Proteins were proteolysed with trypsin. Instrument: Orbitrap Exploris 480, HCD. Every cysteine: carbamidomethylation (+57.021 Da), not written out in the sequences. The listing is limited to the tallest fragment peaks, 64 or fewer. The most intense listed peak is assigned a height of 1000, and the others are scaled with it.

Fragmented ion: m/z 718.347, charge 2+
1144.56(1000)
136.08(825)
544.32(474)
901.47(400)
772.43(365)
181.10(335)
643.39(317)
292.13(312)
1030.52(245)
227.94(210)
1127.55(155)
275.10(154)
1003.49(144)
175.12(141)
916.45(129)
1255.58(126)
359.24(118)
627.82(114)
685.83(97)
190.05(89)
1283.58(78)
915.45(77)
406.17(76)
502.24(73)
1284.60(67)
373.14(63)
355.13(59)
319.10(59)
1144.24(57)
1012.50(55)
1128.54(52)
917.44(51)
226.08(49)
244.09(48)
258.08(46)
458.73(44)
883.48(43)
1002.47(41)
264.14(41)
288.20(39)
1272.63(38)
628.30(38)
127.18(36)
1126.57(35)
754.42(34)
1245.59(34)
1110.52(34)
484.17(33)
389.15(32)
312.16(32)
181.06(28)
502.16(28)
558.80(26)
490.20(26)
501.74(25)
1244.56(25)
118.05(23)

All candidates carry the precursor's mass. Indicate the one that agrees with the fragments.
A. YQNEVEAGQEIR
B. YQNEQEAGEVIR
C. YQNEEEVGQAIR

C.

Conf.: very strong
Matched peaks: 1144.56 y10, 136.08 Imm-Y, 544.32 y5, 901.47 y8, 772.43 y7, 643.39 y6, 292.13 b2, 1030.52 y9, 1127.55 y10-NH3, 275.10 b2-NH3, 175.12 y1, 1255.58 y11-NH3, 359.24 y3, 627.82 y11-H2O++, 406.17 b3, 373.14 int NEE, 355.13 int NEE-H2O, 1012.50 y9-H2O, 226.08 int NE-H2O, 244.09 int NE, 264.14 a2, 288.20 y2, 1272.63 y11, 628.30 y11-NH3++, 754.42 y7-H2O, 389.15 b3-NH3